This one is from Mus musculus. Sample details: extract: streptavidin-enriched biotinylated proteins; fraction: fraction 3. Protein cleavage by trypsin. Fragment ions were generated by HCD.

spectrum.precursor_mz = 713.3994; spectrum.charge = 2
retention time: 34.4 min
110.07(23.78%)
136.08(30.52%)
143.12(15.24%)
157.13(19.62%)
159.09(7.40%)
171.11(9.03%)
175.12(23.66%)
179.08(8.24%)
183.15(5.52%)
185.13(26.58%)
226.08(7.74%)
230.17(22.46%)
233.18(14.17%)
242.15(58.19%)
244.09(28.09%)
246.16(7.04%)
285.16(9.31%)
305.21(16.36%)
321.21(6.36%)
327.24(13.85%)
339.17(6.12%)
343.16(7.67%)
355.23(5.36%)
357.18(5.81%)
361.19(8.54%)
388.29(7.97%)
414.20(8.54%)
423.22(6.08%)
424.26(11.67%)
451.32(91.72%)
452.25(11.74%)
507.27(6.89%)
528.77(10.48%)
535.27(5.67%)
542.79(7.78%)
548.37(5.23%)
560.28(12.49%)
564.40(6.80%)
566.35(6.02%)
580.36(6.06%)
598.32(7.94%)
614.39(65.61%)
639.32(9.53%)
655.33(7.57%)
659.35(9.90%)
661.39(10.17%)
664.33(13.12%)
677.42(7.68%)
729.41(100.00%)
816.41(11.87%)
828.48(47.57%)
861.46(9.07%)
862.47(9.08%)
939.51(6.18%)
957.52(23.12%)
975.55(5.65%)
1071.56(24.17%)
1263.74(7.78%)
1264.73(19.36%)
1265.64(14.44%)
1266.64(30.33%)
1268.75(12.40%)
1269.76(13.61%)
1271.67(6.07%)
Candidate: ALGLNEVDYK(+304.21) (prob. 99%)
PTMs: a TMTpro tag on K10 | Molecular formula: C58[13C]7H105N13[15N]2O20 | Backbone bonds with an ion: 8 of 9 | Species: Mus musculus | Measured neutral mass: 1424.784 Da | Stretches of unproven order: A1-L2
Identified fragments:
110.07(23.78%) [?]
136.08(30.52%) [Imm-Y]
143.12(15.24%) [LG-CO internal]
157.13(19.62%) [a2]
159.09(7.40%) [?]
171.11(9.03%) [LG internal]
175.12(23.66%) [?]
179.08(8.24%) [?]
183.15(5.52%) [?]
185.13(26.58%) [b2]
226.08(7.74%) [NE-H2O internal]
230.17(22.46%) [?]
233.18(14.17%) [?]
242.15(58.19%) [b3]
244.09(28.09%) [NE internal]
246.16(7.04%) [?]
285.16(9.31%) [GLN internal]
305.21(16.36%) [intact tag]
321.21(6.36%) [?]
327.24(13.85%) [a4]
339.17(6.12%) [LNE-H2O internal]
343.16(7.67%) [NEV internal]
355.23(5.36%) [b4]
357.18(5.81%) [LNE internal]
361.19(8.54%) [?]
388.29(7.97%) [?]
414.20(8.54%) [GLNE internal]
423.22(6.08%) [?]
424.26(11.67%) [?]
451.32(91.72%) [y1]
452.25(11.74%) [b5-NH3]
507.27(6.89%) [?]
528.77(10.48%) [?]
535.27(5.67%) [?]
542.79(7.78%) [?]
548.37(5.23%) [?]
560.28(12.49%) [?]
564.40(6.80%) [?]
566.35(6.02%) [?]
580.36(6.06%) [?]
598.32(7.94%) [b6]
614.39(65.61%) [y2]
639.32(9.53%) [?]
655.33(7.57%) [?]
659.35(9.90%) [?]
661.39(10.17%) [?]
664.33(13.12%) [?]
677.42(7.68%) [?]
729.41(100.00%) [y3]
816.41(11.87%) [?]
828.48(47.57%) [y4]
861.46(9.07%) [?]
862.47(9.08%) [?]
939.51(6.18%) [y5-H2O]
957.52(23.12%) [y5]
975.55(5.65%) [?]
1071.56(24.17%) [y6]
1263.74(7.78%) [?]
1264.73(19.36%) [?]
1265.64(14.44%) [?]
1266.64(30.33%) [?]
1268.75(12.40%) [?]
1269.76(13.61%) [?]
1271.67(6.07%) [?]